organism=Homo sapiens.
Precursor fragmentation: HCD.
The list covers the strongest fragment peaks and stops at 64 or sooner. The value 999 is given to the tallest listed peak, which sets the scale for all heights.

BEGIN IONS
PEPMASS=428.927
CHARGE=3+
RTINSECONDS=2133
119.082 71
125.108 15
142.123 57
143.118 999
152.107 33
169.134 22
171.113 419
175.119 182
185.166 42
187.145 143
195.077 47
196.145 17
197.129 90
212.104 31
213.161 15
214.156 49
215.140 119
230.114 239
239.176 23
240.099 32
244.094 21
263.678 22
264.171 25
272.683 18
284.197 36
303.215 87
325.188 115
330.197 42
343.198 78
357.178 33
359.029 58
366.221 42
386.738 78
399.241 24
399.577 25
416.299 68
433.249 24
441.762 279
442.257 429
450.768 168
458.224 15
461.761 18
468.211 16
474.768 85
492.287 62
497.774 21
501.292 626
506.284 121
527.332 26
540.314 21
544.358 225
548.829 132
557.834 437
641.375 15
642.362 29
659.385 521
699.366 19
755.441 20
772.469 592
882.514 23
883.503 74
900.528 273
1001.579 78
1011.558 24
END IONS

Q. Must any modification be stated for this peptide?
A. The answer is no.

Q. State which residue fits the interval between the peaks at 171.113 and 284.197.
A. The distance between the peaks is 113.084, which fits the residue mass of leucine or isoleucine (L/I), 113.084.

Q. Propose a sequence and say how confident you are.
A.
1. AVLTQIDQIKR 99%

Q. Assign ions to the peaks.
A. a2 = 143.118; y8(2+) = 501.292; y6 = 772.469; y5 = 659.385; y9(2+) = 557.834; y7-NH3(2+) = 442.257; b2 = 171.113; y7-H2O(2+) = 441.762; y7 = 900.528; int. TQ = 230.114; y4 = 544.358; y1 = 175.119; y7(2+) = 450.768; int. LT-CO = 187.145; y9-H2O(2+) = 548.829; int. LT = 215.140; int. LTQ-H2O = 325.188; int. LT-H2O = 197.129; y2 = 303.215; int. LTQ = 343.198; y6(2+) = 386.738; y8 = 1001.579; y7-NH3 = 883.503; y3 = 416.299; y8-H2O(2+) = 492.287; y5(2+) = 330.197; int. VL-CO = 185.166; b3 = 284.197; int. QID = 357.178; int. TQ-H2O = 212.104; y5-NH3 = 642.362; y4-NH3 = 527.332; y4-NH3(2+) = 264.171; y7-H2O = 882.514; int. DQ = 244.094; y6-NH3 = 755.441; y4(2+) = 272.683; int. VL = 213.161; int. TQID = 458.224; y5-H2O = 641.375

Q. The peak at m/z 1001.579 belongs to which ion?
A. m/z 1001.579 is y8: the last 8 residues (TQIDQIKR), charge 1+.

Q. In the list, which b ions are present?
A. b2 and b3.

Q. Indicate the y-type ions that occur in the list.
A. y1, y2, y3, y4, y5, y6, y7, y8 and y9.